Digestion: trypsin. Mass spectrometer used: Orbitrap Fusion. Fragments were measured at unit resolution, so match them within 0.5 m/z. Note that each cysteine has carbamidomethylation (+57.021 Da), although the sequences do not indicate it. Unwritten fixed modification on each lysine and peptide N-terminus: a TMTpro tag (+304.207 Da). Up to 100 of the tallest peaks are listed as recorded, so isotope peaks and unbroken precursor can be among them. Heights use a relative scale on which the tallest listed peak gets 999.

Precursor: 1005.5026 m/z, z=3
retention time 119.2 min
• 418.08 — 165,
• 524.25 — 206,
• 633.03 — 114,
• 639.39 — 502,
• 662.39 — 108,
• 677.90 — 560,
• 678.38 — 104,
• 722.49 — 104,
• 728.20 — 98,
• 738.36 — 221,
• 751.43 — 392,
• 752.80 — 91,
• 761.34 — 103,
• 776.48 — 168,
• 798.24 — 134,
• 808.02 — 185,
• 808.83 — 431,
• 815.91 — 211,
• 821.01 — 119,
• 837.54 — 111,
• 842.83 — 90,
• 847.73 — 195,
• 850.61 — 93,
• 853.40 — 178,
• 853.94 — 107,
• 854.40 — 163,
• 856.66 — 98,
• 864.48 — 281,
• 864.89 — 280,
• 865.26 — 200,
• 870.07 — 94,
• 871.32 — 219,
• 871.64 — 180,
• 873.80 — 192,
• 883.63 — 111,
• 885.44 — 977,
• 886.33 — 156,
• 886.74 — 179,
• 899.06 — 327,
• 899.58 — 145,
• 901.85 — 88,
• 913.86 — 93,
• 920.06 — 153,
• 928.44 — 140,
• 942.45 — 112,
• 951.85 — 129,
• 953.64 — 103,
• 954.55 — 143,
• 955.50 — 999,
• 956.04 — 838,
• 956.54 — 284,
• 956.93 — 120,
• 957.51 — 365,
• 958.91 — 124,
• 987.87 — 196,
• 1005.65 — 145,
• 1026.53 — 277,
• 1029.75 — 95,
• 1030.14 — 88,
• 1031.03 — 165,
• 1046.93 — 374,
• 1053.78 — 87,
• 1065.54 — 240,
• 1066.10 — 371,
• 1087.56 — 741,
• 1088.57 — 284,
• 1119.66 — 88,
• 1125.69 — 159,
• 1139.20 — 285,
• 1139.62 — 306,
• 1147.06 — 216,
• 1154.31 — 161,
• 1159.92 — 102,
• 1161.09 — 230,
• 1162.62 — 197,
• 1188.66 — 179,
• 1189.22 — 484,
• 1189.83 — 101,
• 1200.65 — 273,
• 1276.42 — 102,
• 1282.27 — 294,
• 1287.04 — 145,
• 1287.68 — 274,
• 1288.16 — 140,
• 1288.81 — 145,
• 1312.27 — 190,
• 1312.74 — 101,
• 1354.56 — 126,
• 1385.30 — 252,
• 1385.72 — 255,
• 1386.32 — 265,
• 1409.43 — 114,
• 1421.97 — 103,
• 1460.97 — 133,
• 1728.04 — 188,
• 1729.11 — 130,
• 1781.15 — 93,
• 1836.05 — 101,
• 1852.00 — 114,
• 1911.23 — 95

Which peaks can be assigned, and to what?
| m/z | ion |
|---|---|
| 524.25 | y4 |
| 639.39 | y5 |
| 738.36 | y6 |
| 885.44 | y7 |
| 956.54 | y8 |
| 1087.56 | y9 |
| 1200.65 | y10 |
| 1287.68 | y11 |
| 1125.69 | b7 |
| 677.90 | b10++ |
| 751.43 | b11++ |
| 808.02 | b12++ |
| 1728.04 | b13 |
| 864.48 | b13++ |
| 1030.14 | b16++ |
| 1065.54 | b17++ |
| 1139.20 | b18++ |
| 1188.66 | b19++ |
| 1385.30 | b22++ |
| 899.06 | b14-H2O++ |
| 955.50 | b15-H2O++ |
| 886.33 | y7 13C |
| 1088.57 | y9 13C |
| 1729.11 | b13 13C |

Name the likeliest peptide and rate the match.
DQGIDEYSAAFLLSIMAFVDMFAR
Probability: 99%